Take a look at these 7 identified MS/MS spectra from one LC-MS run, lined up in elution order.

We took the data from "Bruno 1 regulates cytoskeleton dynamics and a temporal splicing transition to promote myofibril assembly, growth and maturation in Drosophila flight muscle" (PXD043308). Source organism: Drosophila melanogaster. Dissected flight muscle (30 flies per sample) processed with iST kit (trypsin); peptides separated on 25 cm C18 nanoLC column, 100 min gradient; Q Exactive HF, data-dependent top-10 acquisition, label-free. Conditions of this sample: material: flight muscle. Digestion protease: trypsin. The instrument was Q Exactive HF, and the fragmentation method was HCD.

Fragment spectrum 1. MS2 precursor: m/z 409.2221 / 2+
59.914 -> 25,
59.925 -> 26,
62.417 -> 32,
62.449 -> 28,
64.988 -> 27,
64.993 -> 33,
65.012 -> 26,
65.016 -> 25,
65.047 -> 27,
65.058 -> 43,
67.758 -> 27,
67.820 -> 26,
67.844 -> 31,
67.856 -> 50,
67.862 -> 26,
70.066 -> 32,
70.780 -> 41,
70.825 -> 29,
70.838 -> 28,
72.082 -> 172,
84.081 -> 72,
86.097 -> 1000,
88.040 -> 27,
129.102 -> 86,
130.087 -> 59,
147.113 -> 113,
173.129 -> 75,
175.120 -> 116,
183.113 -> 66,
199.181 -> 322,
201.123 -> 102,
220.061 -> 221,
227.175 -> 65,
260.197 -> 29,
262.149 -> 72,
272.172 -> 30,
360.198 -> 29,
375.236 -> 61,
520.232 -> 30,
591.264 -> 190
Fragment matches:
imm. L/I 86.10
a2 199.18
y5 591.26
y1 175.12
b2 227.18
y4 520.23
y3 360.20
Ranked matches:
* LLAC(+57.02)GQR [good, 90%]
Precursor error: +2.5 ppm
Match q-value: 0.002

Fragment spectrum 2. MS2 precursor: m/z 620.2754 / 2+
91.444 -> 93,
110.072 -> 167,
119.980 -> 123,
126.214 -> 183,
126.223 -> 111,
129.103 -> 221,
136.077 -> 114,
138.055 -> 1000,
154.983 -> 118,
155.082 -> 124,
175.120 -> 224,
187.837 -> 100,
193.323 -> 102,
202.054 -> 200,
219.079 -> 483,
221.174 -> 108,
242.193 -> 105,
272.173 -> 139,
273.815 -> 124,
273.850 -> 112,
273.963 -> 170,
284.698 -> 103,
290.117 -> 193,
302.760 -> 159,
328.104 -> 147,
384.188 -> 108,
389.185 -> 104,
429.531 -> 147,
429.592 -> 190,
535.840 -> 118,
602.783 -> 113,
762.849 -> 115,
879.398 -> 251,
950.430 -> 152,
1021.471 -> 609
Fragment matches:
y9 1021.47
b2 219.08
y7 879.40
y1 175.12
b3 290.12
y8 950.43
b2-CH4SO 155.08
imm. Y 136.08
y3-NH3 384.19
Ranked matches:
* AM(+15.99)AASYNNPER [good, 90%]
Precursor error: +1.0 ppm
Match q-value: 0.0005

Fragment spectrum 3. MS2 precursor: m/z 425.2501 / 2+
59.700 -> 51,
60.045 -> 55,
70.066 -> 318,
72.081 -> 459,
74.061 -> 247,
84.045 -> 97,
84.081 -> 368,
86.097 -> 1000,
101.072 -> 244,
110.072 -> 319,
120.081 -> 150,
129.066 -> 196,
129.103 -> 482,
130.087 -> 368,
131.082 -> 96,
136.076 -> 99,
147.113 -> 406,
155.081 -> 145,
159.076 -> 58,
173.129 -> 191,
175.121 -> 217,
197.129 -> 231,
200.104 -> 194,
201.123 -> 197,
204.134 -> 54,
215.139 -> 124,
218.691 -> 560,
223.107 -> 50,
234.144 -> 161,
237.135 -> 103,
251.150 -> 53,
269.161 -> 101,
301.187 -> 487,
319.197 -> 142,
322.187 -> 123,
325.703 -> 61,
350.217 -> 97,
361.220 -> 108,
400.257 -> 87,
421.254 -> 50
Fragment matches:
imm. L/I 86.10
y3 301.19
y1-H2O 129.10
imm. V 72.08
y1 147.11
y1-NH3 130.09
imm. K-NH3 84.08
imm. H 110.07
imm. P 70.07
a2 101.07
int(VP) 197.13
b2 129.07
b3 200.10
int(PG) 155.08
int(ALH) 322.19
y7^2 361.22
int(HV) 237.14
y5^2 269.16
int(LHV) 350.22
y4 400.26
y6^2 325.70
y2 204.13
int(LH) 251.15
int(ALHV) 421.25
Ranked matches:
* GAALHVPGK [firm, 99%]
Precursor error: -1.4 ppm
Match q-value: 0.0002

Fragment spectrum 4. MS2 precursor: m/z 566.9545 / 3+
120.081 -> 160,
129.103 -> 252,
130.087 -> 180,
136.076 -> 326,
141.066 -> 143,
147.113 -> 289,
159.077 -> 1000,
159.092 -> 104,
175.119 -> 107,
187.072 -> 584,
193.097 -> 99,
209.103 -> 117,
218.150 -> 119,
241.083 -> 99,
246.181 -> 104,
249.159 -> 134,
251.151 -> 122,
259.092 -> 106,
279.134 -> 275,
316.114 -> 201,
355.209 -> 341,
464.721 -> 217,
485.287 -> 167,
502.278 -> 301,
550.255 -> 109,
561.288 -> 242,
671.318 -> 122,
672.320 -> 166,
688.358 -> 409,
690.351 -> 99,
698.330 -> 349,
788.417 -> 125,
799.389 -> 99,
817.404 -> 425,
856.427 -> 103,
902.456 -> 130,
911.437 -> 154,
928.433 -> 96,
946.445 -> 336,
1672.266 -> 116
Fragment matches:
b7 698.33
y1 147.11
y1-H2O 129.10
y5 561.29
int(GEE) 316.11
y1-NH3 130.09
y6-NH3 672.32
imm. F 120.08
b9 911.44
y8 902.46
y7 788.42
b2 251.15
y2 246.18
Ranked matches:
* LHGFAGDVNVQGEEVK [good, 90%]
Precursor error: +2.6 ppm
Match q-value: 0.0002

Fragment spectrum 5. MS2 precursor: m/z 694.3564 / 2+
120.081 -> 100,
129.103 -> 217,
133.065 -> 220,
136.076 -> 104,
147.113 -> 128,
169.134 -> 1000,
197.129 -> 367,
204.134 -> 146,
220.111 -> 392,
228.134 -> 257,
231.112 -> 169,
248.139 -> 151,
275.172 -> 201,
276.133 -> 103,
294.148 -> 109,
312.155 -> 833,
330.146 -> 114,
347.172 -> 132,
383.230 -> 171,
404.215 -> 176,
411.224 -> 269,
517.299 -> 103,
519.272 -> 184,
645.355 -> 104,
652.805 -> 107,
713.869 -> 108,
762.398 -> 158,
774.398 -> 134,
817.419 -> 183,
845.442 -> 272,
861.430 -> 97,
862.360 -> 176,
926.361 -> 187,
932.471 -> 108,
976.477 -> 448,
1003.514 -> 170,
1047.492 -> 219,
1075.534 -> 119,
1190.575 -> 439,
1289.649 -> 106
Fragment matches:
b2 228.13
y10 1047.49
y1-H2O 129.10
y5 519.27
y1 147.11
y9 932.47
y8 861.43
Ranked matches:
* INLDANEVGLSDK [good, 90%]
Precursor error: -0.6 ppm
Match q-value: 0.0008
Further peaks fit a co-eluting peptide: PVDVMAEQLEAGK (2+, m/z 693.85): b2 197.13, y2 204.13, y3 275.17, b3 312.16, y4 404.22, b4 411.22, y5 517.30, y6 645.36, y7 774.40, y9 976.48, y11 1190.58

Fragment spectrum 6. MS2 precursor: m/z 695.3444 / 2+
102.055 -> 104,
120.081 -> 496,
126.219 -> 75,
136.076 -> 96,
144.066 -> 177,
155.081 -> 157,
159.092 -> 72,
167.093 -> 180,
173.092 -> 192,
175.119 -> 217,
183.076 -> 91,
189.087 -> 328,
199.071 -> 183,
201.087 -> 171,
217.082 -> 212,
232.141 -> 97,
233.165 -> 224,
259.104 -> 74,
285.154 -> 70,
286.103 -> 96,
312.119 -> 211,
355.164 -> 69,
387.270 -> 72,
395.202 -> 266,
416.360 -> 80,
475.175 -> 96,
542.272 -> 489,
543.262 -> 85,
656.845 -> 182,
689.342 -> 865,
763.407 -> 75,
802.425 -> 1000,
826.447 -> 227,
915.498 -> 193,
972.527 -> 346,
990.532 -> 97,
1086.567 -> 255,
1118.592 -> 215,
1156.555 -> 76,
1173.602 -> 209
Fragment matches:
y6 802.43
y5 689.34
imm. F 120.08
y4 542.27
y8 972.53
a2 189.09
y3 395.20
y9 1086.57
y1 175.12
b2 217.08
y10 1173.60
y7 915.50
b2-H2O 199.07
y2 232.14
b5 475.18
b3-H2O 286.10
imm. Y 136.08
int(SNG) 259.10
int(NGL) 285.15
Ranked matches:
* DTSNGLLFFYGR [firm, 99%]
Precursor error: +1.3 ppm
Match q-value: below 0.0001

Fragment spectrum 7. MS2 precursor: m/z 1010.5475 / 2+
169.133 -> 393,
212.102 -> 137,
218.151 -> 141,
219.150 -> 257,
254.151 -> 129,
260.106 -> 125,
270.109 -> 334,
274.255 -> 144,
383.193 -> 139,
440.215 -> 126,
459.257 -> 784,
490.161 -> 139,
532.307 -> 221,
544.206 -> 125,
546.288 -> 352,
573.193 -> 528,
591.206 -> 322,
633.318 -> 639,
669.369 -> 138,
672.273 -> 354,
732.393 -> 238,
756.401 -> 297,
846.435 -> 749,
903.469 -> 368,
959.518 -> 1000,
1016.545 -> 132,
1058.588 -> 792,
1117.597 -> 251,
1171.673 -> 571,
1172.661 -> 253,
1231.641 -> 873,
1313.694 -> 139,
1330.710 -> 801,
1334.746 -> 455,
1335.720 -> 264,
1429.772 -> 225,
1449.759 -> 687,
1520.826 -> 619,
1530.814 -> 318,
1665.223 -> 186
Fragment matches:
y9 959.52
y10 1058.59
y4 459.26
y8 846.44
y13 1449.76
y6 633.32
y11 1171.67
y12 1334.75
y5 546.29
a2 219.15
y7 732.39
int(PVAD) 383.19
int(PN) 212.10
int(GPV) 254.15
Ranked matches:
* VFGPVADYLVINVSSPNTK [good, 90%]
Precursor error: +6.3 ppm
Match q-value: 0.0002
Further peaks fit a co-eluting peptide: DDMQTVVNTIFSHSQVAK (2+, m/z 1010.49): y2 218.15, b4 490.16, y5 532.31, b5 591.21, y6 669.37, y7 756.40, y8 903.47, y10 1117.60, y11 1231.64, y12 1330.71